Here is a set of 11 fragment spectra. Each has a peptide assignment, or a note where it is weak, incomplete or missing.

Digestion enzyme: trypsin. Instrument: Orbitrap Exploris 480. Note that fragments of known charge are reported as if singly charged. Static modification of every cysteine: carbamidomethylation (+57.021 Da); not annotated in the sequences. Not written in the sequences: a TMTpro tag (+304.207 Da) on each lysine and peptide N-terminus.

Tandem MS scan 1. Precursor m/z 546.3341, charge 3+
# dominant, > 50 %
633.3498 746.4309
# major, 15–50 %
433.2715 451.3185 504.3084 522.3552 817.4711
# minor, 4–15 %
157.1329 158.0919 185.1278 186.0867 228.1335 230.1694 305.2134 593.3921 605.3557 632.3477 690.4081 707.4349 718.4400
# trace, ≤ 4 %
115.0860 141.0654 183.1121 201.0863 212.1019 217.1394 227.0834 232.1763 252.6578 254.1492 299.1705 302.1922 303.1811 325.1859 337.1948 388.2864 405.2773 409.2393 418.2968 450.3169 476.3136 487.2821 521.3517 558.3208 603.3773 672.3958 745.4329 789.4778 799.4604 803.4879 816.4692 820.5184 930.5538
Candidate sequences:
#1 QAELALNAAK (99%)
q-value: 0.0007
Assignments: 633.3498 = b(3) | 746.4309 = b(4) | 817.4711 = b(5) | 451.3185 = y(1) | 522.3552 = y(2) | 504.3084 = b(2) | 433.2715 = b(1) | 593.3921 = y(3) | 707.4349 = y(4) | 158.0919 = internal NA-CO | 305.2134 = tag ion | 228.1335 = internal LN | 718.4400 = a(4) | 157.1329 = internal LA-CO | 605.3557 = a(3) | 186.0867 = internal NA | 185.1278 = internal LA | 690.4081 = y(4)-NH3 | 299.1705 = internal ALN | 789.4778 = a(5) | 201.0863 = internal AE | 930.5538 = b(6) | 799.4604 = b(5)-H2O | 476.3136 = a(2) | 405.2773 = a(1) | 803.4879 = y(5)-NH3 | 820.5184 = y(5) | 487.2821 = b(2)-NH3

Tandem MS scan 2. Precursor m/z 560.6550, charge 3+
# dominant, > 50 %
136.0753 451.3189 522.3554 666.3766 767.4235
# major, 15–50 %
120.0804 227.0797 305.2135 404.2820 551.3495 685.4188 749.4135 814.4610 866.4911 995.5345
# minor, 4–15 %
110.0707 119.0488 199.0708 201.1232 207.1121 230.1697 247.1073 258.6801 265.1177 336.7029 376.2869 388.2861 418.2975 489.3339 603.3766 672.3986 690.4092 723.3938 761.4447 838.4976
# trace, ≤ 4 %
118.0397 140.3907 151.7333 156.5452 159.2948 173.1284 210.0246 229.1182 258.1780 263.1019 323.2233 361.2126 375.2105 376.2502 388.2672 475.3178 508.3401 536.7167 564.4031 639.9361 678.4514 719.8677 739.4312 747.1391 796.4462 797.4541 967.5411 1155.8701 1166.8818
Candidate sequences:
#1 VFDTVEYAK (99%)
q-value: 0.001
Assignments: 451.3189 = y(1) | 136.0753 = imm(Y) | 767.4235 = b(4) | 522.3554 = y(2) | 666.3766 = b(3) | 749.4135 = b(4)-H2O | 404.2820 = b(1) | 685.4188 = y(3) | 995.5345 = b(6) | 551.3495 = b(2) | 866.4911 = b(5) | 814.4610 = y(4) | 305.2135 = tag ion | 120.0804 = imm(F) | 376.2869 = a(1) | 201.1232 = internal TV | 838.4976 = a(5) | 739.4312 = a(4) | 229.1182 = internal VE | 173.1284 = internal TV-CO | 263.1019 = internal FD | 967.5411 = a(6) | 797.4541 = y(4)-H2O iso1 | 796.4462 = y(4)-H2O

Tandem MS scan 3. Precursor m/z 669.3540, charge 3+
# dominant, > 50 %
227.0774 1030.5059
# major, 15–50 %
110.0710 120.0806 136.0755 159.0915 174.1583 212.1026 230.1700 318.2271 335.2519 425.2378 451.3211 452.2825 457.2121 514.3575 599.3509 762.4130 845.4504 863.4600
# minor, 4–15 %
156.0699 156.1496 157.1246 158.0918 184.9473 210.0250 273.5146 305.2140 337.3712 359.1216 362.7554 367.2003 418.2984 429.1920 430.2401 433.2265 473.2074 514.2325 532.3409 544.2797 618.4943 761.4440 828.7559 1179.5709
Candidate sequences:
#1 FFYTIPNFQNPTGR (99%)
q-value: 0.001
Assignments: 1030.5059 = y(9) | 863.4600 = b(4) | 136.0755 = imm(Y) | 845.4504 = b(4)-H2O | 599.3509 = b(2) | 120.0806 = imm(F) | 452.2825 = b(1) | 762.4130 = b(3) | 544.2797 = y(5) | 430.2401 = y(4) | 305.2140 = tag ion | 158.0918 = y(1)-NH3

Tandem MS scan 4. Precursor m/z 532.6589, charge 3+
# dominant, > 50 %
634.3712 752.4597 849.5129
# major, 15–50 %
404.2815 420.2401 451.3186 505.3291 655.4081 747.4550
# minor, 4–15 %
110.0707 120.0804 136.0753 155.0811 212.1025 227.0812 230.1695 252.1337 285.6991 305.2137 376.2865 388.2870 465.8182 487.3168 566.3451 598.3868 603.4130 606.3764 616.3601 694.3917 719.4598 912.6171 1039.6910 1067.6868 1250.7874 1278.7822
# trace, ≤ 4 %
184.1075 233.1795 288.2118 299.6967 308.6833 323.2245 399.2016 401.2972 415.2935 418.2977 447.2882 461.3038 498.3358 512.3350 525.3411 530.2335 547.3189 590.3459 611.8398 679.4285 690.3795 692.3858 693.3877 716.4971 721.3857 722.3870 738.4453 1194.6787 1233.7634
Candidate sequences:
#1 VTELPPGFK (99%)
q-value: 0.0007
Assignments: 634.3712 = b(3) | 752.4597 = y(4) | 849.5129 = y(5) | 747.4550 = b(4) | 655.4081 = y(3) | 451.3186 = y(1) | 404.2815 = b(1) | 505.3291 = b(2) | 606.3764 = a(3) | 598.3868 = y(2) | 719.4598 = a(4) | 120.0804 = imm(F) | 155.0811 = internal PG | 305.2137 = tag ion | 376.2865 = a(1) | 487.3168 = b(2)-H2O | 616.3601 = b(3)-H2O | 252.1337 = internal PPG | 399.2016 = internal PPGF | 299.6967 = y(2)++

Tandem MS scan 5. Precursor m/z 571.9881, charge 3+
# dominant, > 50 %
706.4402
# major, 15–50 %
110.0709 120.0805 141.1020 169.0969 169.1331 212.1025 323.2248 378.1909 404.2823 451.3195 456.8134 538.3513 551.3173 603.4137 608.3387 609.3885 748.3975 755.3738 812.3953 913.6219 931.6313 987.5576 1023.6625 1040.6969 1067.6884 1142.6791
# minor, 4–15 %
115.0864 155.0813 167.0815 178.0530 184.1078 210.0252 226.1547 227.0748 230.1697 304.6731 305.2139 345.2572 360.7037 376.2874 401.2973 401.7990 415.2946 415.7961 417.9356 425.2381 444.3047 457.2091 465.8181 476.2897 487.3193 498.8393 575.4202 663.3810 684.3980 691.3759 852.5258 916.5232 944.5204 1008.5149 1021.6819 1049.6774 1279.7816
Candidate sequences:
#1 VM(+15.99)GM(+15.99)GPVPASK (99%)
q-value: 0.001
Assignments: 706.4402 = y(4) | 812.3953 = b(5) | 538.3513 = y(2) | 608.3387 = b(3) | 609.3885 = y(3) | 748.3975 = b(5)-CH4SO | 404.2823 = b(1) | 451.3195 = y(1) | 551.3173 = b(2) | 755.3738 = b(4) | 305.2139 = tag ion | 691.3759 = b(4)-CH4SO | 376.2874 = a(1) | 1008.5149 = b(7) | 944.5204 = b(7)-CH4SO | 487.3193 = b(2)-CH4SO

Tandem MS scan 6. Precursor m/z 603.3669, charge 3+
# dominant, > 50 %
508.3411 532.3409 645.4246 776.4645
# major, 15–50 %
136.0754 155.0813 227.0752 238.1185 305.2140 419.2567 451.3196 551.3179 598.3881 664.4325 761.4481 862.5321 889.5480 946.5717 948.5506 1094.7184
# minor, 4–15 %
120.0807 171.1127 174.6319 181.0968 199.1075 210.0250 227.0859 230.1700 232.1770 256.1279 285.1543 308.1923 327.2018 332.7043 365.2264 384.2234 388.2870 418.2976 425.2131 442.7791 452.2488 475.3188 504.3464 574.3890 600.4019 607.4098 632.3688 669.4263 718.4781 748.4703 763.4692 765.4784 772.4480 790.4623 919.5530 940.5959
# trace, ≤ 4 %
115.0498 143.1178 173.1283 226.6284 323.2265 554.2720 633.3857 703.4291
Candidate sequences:
#1 NILMIGPTGVGK (90%)
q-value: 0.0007
Assignments: 508.3411 = y(2) | 776.4645 = b(4) | 645.4246 = b(3) | 532.3409 = b(2) | 451.3196 = y(1) | 889.5480 = b(5) | 305.2140 = tag ion | 419.2567 = b(1) | 664.4325 = y(4) | 946.5717 = b(6) | 155.0813 = internal GP | 238.1185 = internal GPT-H2O | 862.5321 = y(6) | 171.1127 = internal IG | 256.1279 = internal GPT | 607.4098 = y(3) | 765.4784 = y(5) | 504.3464 = a(2) | 199.1075 = internal PT | 748.4703 = a(4) | 181.0968 = internal PT-H2O | 919.5530 = y(7) | 143.1178 = internal IG-CO

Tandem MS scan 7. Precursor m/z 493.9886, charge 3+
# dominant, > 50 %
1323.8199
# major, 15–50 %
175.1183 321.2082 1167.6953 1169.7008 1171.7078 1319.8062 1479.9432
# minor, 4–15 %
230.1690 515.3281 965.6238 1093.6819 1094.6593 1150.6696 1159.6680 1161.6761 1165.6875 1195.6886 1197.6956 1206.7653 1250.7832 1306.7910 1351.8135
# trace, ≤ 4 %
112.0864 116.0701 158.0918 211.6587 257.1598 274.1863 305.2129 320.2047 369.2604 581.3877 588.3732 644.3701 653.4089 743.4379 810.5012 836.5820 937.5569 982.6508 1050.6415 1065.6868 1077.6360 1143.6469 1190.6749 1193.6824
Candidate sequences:
#1 KVEQIVR (90%)
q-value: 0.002
Assignments: 1479.9432 = p | 175.1183 = y(1) | 1093.6819 = b(4) | 965.6238 = b(3) | 1206.7653 = b(5) | 515.3281 = y(4) | 743.4379 = y(6) | 836.5820 = b(2) | 1065.6868 = a(4) | 158.0918 = y(1)-NH3 | 369.2604 = b(1)++ | 257.1598 = y(2)-NH3 | 112.0864 = imm(R-NH3) | 305.2129 = tag ion | 274.1863 = y(2) | 644.3701 = y(5)

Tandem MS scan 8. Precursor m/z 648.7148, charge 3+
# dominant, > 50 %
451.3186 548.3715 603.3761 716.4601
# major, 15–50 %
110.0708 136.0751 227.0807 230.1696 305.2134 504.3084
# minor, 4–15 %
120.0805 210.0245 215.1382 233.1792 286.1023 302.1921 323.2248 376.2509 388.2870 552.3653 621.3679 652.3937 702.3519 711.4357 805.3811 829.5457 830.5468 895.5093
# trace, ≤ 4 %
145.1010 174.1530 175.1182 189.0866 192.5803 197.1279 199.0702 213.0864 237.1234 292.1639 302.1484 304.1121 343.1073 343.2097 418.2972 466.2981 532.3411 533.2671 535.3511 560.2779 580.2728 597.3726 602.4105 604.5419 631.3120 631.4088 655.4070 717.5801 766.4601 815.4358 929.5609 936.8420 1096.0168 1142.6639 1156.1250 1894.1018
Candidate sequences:
#1 AQVIITSDTYPK (99%)
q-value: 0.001
Assignments: 548.3715 = y(2) | 451.3186 = y(1) | 716.4601 = b(4) | 603.3761 = b(3) | 136.0751 = imm(Y) | 504.3084 = b(2) | 305.2134 = tag ion | 376.2509 = b(1) | 286.1023 = internal TSD-H2O | 711.4357 = y(3) | 829.5457 = b(5) | 215.1382 = internal IT | 197.1279 = internal IT-H2O | 304.1121 = internal TSD | 189.0866 = internal TS

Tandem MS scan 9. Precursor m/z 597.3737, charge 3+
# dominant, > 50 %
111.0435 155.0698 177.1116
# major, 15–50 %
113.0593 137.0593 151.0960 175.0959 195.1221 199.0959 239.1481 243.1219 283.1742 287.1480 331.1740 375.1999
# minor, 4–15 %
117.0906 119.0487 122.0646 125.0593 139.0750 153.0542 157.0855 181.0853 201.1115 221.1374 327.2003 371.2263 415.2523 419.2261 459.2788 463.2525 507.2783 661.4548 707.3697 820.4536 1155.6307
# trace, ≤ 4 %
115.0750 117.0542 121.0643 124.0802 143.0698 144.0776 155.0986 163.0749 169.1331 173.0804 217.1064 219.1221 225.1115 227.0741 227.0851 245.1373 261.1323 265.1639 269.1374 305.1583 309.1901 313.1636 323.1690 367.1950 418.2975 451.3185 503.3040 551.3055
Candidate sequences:
#1 LECVKTK (55%)
Assignments: 707.3697 = b(3) | 451.3185 = y(1) | 418.2975 = b(1)

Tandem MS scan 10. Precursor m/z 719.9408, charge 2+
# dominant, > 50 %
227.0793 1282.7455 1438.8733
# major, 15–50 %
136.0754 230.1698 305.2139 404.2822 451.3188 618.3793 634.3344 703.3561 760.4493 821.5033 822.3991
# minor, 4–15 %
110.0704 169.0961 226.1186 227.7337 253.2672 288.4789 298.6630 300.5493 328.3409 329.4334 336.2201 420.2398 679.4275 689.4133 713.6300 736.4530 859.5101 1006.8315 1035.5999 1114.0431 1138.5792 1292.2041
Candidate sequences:
#1 VVDAAVEK (98%)
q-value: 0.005
Assignments: 1438.8733 = p | 451.3188 = y(1) | 404.2822 = b(1) | 618.3793 = b(3) | 305.2139 = tag ion | 821.5033 = y(5) | 760.4493 = b(5) | 679.4275 = y(3) | 689.4133 = b(4) | 1035.5999 = y(7) | 859.5101 = b(6)

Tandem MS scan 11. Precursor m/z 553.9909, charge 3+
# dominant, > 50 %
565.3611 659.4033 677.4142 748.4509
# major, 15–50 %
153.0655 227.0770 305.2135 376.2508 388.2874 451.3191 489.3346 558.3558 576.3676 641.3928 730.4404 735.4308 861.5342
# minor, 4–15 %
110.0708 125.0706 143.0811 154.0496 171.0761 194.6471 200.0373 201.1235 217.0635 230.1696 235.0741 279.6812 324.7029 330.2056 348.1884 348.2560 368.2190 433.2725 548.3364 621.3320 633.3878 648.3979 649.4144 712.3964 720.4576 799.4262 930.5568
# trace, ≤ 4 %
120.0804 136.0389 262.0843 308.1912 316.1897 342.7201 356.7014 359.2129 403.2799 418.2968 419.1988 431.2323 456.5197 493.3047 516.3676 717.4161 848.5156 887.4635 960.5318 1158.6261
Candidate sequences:
#1 AISTALSM(+15.99)NK (99%)
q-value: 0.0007
Assignments: 748.4509 = b(5) | 565.3611 = y(2) | 677.4142 = b(4) | 659.4033 = b(4)-H2O | 451.3191 = y(1) | 376.2508 = b(1) | 730.4404 = b(5)-H2O | 489.3346 = b(2) | 735.4308 = y(4)-CH4SO | 305.2135 = tag ion | 576.3676 = b(3) | 558.3558 = b(3)-H2O | 861.5342 = b(6) | 548.3364 = y(2)-NH3 | 235.0741 = internal SM(+15.99) | 799.4262 = y(4) | 930.5568 = b(7)-H2O | 720.4576 = a(5) | 712.3964 = y(3) | 648.3979 = y(3)-CH4SO | 348.1884 = y(3)-NH3++ | 348.2560 = a(1) | 324.7029 = y(3)-CH4SO++ | 649.4144 = a(4) | 217.0635 = internal SM(+15.99)-H2O | 201.1235 = internal IS | 356.7014 = y(3)++ | 848.5156 = y(5)-CH4SO | 262.0843 = internal M(+15.99)N